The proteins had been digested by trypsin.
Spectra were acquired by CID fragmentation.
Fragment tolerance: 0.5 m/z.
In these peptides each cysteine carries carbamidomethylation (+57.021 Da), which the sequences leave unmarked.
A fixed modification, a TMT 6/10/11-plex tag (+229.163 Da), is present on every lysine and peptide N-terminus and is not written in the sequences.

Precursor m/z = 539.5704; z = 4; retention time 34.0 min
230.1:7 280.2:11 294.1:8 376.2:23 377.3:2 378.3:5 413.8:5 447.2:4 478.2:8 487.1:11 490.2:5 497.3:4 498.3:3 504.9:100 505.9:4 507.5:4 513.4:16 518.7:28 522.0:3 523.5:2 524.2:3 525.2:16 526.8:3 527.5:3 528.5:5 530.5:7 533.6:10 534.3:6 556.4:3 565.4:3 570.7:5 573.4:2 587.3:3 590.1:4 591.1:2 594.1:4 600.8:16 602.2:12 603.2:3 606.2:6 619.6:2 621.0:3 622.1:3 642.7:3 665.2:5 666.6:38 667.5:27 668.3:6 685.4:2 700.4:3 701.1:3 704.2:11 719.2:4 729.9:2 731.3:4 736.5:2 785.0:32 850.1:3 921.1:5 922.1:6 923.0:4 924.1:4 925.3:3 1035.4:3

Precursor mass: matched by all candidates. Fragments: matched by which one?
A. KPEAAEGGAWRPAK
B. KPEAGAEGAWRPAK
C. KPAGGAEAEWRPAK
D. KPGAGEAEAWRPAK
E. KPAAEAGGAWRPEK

Answer: E

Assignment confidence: 99%
Marked peaks:
b1(2+) 294.1
y1 376.2
y1 M+1 377.3
y2-H2O 487.1
y2 504.9
y2 M+1 505.9
b11(3+) 518.7
b7-H2O(2+) or b7-NH3(2+) 533.6
b8(2+) 570.7
b1 587.3
y9(2+) 600.8
y3 602.2
y3 M+1 603.2
b9(2+) 606.2
y10(2+) 665.2
y13(2+) 785.0